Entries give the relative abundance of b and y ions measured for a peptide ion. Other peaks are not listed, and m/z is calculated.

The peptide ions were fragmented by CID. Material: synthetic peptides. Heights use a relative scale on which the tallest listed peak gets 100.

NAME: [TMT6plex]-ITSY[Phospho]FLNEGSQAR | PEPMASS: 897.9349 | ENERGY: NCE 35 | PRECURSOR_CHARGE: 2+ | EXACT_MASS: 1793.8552
# m/z|INTENSITY|assignment
343.254|55|b1
374.215|5|y3
444.302|31|b2
461.247|8|y4
518.268|90|y5
531.334|13|b3
647.311|37|y6
676.288|6|y11^2
726.811|4|y12^2
761.354|44|y7
774.364|12|b4
874.438|32|y8
921.432|27|b5
1021.506|34|y9
1034.516|43|b6
1148.559|38|b7
1264.536|15|y10
1277.602|66|b8
1334.623|21|b9
1351.568|42|y11
1421.655|3|b10
1452.615|100|y12
1549.714|7|b11
1620.751|19|b12
//

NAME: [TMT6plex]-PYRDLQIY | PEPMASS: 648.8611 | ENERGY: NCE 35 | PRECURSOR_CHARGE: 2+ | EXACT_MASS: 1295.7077
# m/z|INTENSITY|assignment
295.165|5|y2
381.211|29|b4^2
437.753|7|b5^2
485.753|3|y7^2
490.286|4|b2
501.782|100|b6^2
536.308|3|y4
558.324|83|b7^2
761.414|16|b4
807.436|1|y6
874.498|5|b5
970.499|1|y7
1002.557|26|b6
1115.641|3|b7
//

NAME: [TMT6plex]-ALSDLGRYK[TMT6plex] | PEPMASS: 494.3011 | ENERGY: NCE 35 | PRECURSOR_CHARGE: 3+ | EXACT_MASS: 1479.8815
# m/z|INTENSITY|assignment
301.207|1|b1
376.276|3|y1
414.291|1|b2
433.276|100|y5^2
471.782|2|b7^2
539.339|6|y2
590.848|1|y8^2
616.350|38|b4
//

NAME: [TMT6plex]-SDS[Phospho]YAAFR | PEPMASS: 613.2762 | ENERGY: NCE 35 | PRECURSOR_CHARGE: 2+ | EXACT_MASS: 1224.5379
# m/z|INTENSITY|assignment
175.119|6|y1
317.202|6|b1
322.187|16|y2
393.224|38|y3
397.665|3|y6^2
432.229|80|b2
455.179|3|y7^2
464.262|27|y4
599.228|25|b3
627.325|100|y5
762.291|2|b4
794.323|35|y6
833.328|37|b5
904.365|28|b6
909.350|4|y7
1051.433|21|b7
//

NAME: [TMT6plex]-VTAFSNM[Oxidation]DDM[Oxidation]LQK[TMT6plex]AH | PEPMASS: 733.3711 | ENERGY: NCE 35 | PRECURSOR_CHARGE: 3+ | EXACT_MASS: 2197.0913
# m/z|INTENSITY|assignment
486.779|2|y6^2
501.323|1|b3
544.292|3|y7^2
584.372|2|y3
648.392|3|b4
712.430|100|y4
849.467|1|b6
935.437|1|y14^2
986.500|3|b13^2
1022.018|12|b14^2
1111.529|1|b8
1226.556|1|b9
//

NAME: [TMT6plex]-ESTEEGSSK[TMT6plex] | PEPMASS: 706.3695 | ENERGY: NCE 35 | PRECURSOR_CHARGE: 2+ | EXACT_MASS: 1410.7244
# m/z|INTENSITY|assignment
304.184|4|y4^2
359.213|42|b1
368.706|2|y5^2
376.276|27|y1
446.245|30|b2
463.308|32|y2
483.751|3|y7^2
527.267|6|y8^2
547.292|21|b3
550.340|22|y3
607.361|100|y4
676.335|76|b4
736.404|53|y5
805.378|54|b5
862.399|20|b6
865.446|27|y6
949.431|13|b7
966.494|32|y7
1036.463|16|b8
1053.526|59|y8
//

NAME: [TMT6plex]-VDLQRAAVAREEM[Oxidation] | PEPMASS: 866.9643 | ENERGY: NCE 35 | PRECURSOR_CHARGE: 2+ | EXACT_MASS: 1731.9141
# m/z|INTENSITY|assignment
444.266|29|b2
645.335|57|y11^2
655.399|29|b10^2
719.920|43|b11^2
784.441|100|b12^2
//